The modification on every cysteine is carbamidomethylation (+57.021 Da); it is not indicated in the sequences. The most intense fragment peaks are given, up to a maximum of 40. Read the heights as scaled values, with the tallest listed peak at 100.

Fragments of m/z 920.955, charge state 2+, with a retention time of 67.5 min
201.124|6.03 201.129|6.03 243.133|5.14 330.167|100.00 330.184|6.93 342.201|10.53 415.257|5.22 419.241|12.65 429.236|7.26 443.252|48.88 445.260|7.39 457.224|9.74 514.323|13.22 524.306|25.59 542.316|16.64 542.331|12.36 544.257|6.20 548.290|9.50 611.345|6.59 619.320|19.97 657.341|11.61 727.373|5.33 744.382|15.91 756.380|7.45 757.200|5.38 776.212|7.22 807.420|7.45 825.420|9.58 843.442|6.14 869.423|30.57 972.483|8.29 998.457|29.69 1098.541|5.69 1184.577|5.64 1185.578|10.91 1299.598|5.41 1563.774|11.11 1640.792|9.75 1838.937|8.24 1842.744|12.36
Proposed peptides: {"TVEIVDSVESYAEMLR": "high"}
Mods: none | Elemental formula: C79H129N19O29S | Explained intensity: 75% | Bond coverage: 11 of 15
Annotated peaks:
- b3, 330.17
- b4, 443.25
- y7, 869.42
- y8, 998.46
- b5-H2O, 524.31
- y5, 619.32
- b5, 542.32
- b7, 744.38
- a5, 514.32
- y3, 419.24
- b6, 657.34
- VEI internal, 342.20
- y14, 1640.79
- b8-H2O, 825.42
- y4, 548.29
- b9, 972.48
- y13²⁺, 756.38
- b8, 843.44
- b2, 201.12
- y10, 1184.58
- y11, 1299.60
- a4, 415.26
- EI internal, 243.13

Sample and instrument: Recorded for this sample: extract: PBS wash with protease inhibitors. The proteins were cleaved with trypsin. Instrument of acquisition: timsTOF Pro.